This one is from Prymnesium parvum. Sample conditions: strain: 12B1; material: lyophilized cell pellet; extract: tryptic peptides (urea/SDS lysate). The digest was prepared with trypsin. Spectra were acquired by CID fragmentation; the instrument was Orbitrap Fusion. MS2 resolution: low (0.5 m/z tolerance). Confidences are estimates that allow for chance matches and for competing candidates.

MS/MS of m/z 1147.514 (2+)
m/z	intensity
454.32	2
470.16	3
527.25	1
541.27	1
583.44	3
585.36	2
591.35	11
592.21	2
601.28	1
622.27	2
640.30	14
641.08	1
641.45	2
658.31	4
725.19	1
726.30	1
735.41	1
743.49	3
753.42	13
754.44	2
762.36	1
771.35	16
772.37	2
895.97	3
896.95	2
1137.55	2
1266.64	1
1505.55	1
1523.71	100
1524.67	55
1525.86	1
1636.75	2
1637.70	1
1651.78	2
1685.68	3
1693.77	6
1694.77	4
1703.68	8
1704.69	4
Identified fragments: 1523.71 = y13, 1524.67 = y13 13C, 771.35 = b8, 640.30 = b7-H2O, 753.42 = b8-H2O, 591.35 = y5, 1703.68 = b16, 1693.77 = y15, 1694.77 = y15 13C, 1704.69 = b16 13C, 658.31 = b7, 743.49 = a8, 583.44 = b6-H2O, 470.16 = b5-H2O, 1685.68 = b16-H2O, 772.37 = b8 13C, 1137.55 = y10, 1636.75 = y14, 592.21 = y5 13C, 754.44 = b8-H2O 13C, 1637.70 = y14 13C, 601.28 = b6
Hits:
  SVADDLGIPC[Carbamidomethyl]EGEC[Carbamidomethyl]SLPSYPK [strong, 90%]
Mods: carbamidomethylation on C10 and carbamidomethylation on C14 | Formula: C97H152N24O36S2 | Share of listed intensity explained: 91% | Backbone bonds with an ion: 5 of 20 | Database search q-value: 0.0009 | From protein: fructose-bisphosphate aldolase (AB1Y20_009884, A0AB34K6M5) | Location: 39-59 | Measured neutral mass: 2293.013 Da | Cleavage: one end was not made by the enzyme | Order taken from the database: S1-L6, P9-E11, G12-L16, P17-K21